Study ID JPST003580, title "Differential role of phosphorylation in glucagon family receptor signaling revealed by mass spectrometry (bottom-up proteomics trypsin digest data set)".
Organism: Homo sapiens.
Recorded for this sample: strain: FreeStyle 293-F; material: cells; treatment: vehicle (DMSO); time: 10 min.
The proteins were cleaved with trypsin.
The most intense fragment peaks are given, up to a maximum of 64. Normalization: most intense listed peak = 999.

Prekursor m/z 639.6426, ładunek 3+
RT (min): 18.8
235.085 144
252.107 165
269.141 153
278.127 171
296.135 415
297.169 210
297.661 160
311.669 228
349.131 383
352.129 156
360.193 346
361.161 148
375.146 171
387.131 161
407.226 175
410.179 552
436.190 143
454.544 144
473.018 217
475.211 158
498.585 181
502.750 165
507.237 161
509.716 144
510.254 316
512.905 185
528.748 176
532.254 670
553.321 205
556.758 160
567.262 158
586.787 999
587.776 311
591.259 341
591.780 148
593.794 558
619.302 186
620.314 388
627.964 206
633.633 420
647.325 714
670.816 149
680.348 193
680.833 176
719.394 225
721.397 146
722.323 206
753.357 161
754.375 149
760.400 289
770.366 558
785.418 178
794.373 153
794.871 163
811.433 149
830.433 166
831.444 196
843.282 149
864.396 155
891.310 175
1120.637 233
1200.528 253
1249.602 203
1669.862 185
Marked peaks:
278.127	b2-H2O
296.135	b2
360.193	b6++
410.179	b3
507.237	b4
510.254	b9++
532.254	y4
591.259	y10-NH3++
620.314	b5
633.633	prec-H2O+++
719.394	b6
754.375	y13++
770.366	y6
Call: (cam)-HTNPIVENGQTHPC(cam)QK
Posterior probability: 45%
Could also be: H(cam)TNPIVENGQTHPC(cam)QK (25%)
Localization is not certain.
Observed mass: 1915.906 Da